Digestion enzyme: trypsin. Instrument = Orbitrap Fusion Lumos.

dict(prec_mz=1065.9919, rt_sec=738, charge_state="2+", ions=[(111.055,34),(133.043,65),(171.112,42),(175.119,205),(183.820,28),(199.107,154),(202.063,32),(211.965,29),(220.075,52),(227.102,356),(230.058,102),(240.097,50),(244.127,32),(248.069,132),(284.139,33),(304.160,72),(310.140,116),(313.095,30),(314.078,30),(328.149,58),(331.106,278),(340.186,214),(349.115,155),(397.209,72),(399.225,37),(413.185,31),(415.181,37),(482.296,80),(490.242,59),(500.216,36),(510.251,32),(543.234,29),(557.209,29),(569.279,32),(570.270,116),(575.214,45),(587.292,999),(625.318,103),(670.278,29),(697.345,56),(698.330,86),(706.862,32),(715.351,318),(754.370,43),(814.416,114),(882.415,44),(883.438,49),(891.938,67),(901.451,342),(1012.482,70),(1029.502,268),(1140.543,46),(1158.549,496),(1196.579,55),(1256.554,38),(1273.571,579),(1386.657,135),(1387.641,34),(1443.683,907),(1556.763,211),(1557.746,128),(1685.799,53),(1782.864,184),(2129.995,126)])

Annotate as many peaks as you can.
175.119 (y1 +R), 304.160 (y2 +E), 490.242 (y3 +W), 587.292 (y4 +P), 715.351 (y5 +Q), 814.416 (y6 +V), 901.451 (y7 +S), 1029.502 (y8 +Q), 1158.549 (y9 +E), 1273.571 (y10 +D), 1386.657 (y11 +L), 1443.683 (y12 +G), 1556.763 (y13 +L), 1685.799 (y14 +E), 1782.864 (y15 +P), 891.938 (y15^2), 248.069 (b2 +C[+57.0215]S), 349.115 (b3 +T), 575.214 (b5 +PE), 569.279 (y4-H2O), 570.270 (y4-NH3), 697.345 (y5-H2O), 698.330 (y5-NH3), 883.438 (y7-H2O), 1012.482 (y8-NH3), 1140.543 (y9-H2O), 1256.554 (y10-NH3), 230.058 (b2-H2O), 331.106 (b3-H2O), 557.209 (b5-H2O), 670.278 (b6-H2O), 133.043 (a1), 220.075 (a2), 171.112 (int LG), 199.107 (int TP), 227.102 (int PE), 284.139 (int PW), 310.140 (int TPE-H2O), 328.149 (int TPE), 340.186 (int PEL), 397.209 (int PELG), 399.225 (int LGLD), 415.181 (int STPE), 625.318 (int PELGLD)

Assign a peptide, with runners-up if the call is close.
C[+57.0215]STPELGLDEQSVQPWER
Estimated probability: 99%

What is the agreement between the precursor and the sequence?
The deviation from the calculated m/z of 1065.9917 is +0.2 ppm.

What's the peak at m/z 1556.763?
Identity of m/z 1556.763: y13 - the last 13 residues (LGLDEQSVQPWER), charge 1+.

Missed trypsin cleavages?
Missed cleavages: none.

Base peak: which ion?
m/z 587.292: y4, the last 4 residues (PWER), charge 1+.